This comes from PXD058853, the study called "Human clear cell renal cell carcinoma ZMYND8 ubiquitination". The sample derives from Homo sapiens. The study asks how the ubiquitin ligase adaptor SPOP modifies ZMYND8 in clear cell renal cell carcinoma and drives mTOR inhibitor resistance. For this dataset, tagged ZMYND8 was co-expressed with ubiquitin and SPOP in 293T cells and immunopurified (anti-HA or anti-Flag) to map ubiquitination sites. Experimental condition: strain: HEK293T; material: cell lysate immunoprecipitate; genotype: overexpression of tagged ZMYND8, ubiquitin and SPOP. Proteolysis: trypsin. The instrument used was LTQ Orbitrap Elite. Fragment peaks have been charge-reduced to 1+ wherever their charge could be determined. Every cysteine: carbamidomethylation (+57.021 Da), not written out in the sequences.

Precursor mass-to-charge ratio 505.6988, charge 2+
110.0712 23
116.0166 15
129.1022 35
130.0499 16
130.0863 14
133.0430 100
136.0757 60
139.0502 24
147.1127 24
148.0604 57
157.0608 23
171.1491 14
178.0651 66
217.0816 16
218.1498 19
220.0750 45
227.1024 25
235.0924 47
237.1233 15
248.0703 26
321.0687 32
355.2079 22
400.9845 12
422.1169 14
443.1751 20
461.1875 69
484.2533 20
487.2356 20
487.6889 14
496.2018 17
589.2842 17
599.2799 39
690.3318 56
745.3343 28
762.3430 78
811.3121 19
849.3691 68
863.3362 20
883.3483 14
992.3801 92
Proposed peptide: CCTKPESE [high]
PTMs: only the fixed ones
Calculated mass: 1009.3845 Da
Precursor mass error: -1.4 ppm
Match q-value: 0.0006
Taxon: Bos taurus
Observed mass: 1009.383 Da
Order taken from the database: P5-E6
Ion assignments: 130.0499 y1-H2O | 133.0430 a1 | 148.0604 y1 | 217.0816 y2-H2O | 235.0924 y2 | 321.0687 b2 | 422.1169 b3 | 443.1751 y4-H2O | 461.1875 y4 | 487.2356 internal-CTKP | 589.2842 y5 | 690.3318 y6 | 863.3362 b7